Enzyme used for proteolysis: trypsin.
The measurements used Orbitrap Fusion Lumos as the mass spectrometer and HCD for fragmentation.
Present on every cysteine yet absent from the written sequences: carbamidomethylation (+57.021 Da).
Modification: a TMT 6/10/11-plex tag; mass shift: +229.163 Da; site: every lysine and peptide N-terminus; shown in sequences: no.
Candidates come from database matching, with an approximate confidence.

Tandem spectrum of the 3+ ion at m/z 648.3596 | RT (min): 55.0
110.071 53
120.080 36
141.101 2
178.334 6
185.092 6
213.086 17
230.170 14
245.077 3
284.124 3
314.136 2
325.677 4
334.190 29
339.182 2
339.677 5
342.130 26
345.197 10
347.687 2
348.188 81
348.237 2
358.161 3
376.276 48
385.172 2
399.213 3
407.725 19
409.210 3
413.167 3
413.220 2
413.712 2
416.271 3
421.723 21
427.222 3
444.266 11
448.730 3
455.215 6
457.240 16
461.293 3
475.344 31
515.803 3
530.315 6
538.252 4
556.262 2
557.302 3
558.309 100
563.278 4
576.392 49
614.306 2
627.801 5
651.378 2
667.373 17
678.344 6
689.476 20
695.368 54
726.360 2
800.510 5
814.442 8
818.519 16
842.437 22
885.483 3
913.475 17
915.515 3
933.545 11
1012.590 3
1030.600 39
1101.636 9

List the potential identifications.
* DVNHFAPDELTVK (99%)

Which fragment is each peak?
110.071 (H immonium); 120.080 (F immonium); 185.092 (int. PD-28); 213.086 (int. PD); 230.170 (cleaved tag); 245.077 (int. DE); 284.124 (int. APD); 339.182 (b4-18^2); 339.677 (b4-17^2); 342.130 (int. PDE); 345.197 (b1); 348.188 (b4^2); 358.161 (int. DEL); 376.276 (y1); 413.167 (int. APDE); 416.271 (a2); 421.723 (b5^2); 444.266 (b2); 448.730 (b6-17^2); 455.215 (int. PDEL); 457.240 (b6^2); 475.344 (y2); 515.803 (y7^2); 530.315 (a3); 556.262 (int. PDELT); 558.309 (b3); 563.278 (b8^2); 576.392 (y3); 627.801 (b9^2); 667.373 (a4); 678.344 (b4-17); 689.476 (y4); 695.368 (b4); 726.360 (b11-17^2); 800.510 (y5-18); 814.442 (a5); 818.519 (y5); 842.437 (b5); 885.483 (a6); 913.475 (b6); 933.545 (y6); 1012.590 (y7-18); 1030.600 (y7); 1101.636 (y8)

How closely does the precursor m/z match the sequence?
Calculated m/z: 648.3595; error: +0.2 ppm.

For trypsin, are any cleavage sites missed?
It has none.